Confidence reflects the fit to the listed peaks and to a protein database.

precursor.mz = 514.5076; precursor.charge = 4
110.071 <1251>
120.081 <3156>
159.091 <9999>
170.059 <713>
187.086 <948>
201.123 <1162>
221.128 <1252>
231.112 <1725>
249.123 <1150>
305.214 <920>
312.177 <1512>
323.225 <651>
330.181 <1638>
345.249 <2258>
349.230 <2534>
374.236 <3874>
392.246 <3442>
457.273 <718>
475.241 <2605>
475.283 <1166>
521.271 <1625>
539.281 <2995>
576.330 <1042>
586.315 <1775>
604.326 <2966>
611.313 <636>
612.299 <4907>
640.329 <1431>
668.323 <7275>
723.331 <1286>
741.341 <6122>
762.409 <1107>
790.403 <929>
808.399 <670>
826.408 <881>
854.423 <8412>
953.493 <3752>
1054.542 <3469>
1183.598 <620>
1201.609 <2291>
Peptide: [TMTpro]-SM[Oxidation]EWFTVIEHYHR 99%
Modified residues: a TMTpro tag on the N-terminus and oxidation on M2
Matched intensity: 77%
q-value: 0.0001
Protein: Myosin-binding protein C, slow-type (Mybpc1, A0A571BEN1)
Precursor neutral mass: 2054.001 Da
Labelled peaks: imm H = 110.071, imm F = 120.081, imm W = 159.091, int TV = 201.123, int FT-CO = 221.128, int FT-H2O = 231.112, int FT = 249.123, intact tag = 305.214, y2 = 312.177, b1 = 392.246, y3 = 475.241, b2-CH4SO = 475.283, b2-H2O = 521.271, b2 = 539.281, b3-CH4SO = 604.326, y4 = 612.299, a3 = 640.329, b3 = 668.323, y5-H2O = 723.331, y5 = 741.341, b4-CH4SO = 790.403, y6 = 854.423, y7 = 953.493, y8 = 1054.542

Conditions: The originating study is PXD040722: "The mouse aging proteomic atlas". The sample derives from Mus musculus. Protein digestion was performed with trypsin. The instrument was Orbitrap Fusion Lumos.